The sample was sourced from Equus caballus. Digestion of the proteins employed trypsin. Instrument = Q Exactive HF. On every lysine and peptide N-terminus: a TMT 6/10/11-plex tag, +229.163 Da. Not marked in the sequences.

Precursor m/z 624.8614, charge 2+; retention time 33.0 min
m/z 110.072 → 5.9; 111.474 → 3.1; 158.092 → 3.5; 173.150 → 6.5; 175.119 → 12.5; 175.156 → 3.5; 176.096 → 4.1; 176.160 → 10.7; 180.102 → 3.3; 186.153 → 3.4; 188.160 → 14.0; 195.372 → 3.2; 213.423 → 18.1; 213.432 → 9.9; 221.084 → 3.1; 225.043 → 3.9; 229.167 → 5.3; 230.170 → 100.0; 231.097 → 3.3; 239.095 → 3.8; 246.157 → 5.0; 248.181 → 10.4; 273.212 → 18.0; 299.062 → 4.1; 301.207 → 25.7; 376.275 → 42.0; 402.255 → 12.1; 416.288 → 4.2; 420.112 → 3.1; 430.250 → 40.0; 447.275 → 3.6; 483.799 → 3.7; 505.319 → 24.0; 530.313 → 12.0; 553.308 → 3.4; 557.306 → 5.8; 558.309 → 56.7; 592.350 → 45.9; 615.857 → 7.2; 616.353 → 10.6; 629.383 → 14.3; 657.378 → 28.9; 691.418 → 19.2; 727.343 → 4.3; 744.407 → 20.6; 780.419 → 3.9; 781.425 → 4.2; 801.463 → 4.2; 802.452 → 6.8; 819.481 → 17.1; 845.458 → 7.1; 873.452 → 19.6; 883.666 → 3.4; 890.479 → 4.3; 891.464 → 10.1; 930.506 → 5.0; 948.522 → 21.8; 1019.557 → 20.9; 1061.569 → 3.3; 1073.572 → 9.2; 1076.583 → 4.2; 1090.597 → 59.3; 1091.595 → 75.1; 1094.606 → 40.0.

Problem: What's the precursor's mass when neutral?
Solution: A neutral mass of 1247.708 Da follows from (m/z − 1.00728) × 2.

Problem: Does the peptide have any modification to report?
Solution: No.

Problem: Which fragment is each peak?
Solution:
376.275	y1 +K
505.319	y2 +E
592.350	y3 +S
691.418	y4 +V
819.481	y5 +Q
948.522	y6 +E
301.207	b1 +A
430.250	b2 +E
558.309	b3 +Q
657.378	b4 +V
744.407	b5 +S
873.452	b6 +E
801.463	y5-H2O
802.452	y5-NH3
930.506	y6-H2O
273.212	a1
402.255	a2
530.313	a3
629.383	a4
845.458	a6
615.857	precursor-H2O²⁺
616.353	precursor-NH3²⁺
230.170	whole tag

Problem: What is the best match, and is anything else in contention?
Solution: AEQVSEK
Probability: 99%
Next best: none

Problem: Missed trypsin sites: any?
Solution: No, none.

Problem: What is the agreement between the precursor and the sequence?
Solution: The calculated m/z comes out at 624.8636, for an error of -3.6 ppm.

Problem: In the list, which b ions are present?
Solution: b1, b2, b3, b4, b5 and b6.

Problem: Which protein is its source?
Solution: Cardiomyopathy-associated protein 5 (CMYA5, A0A3Q2HGQ7), residues 495 to 501.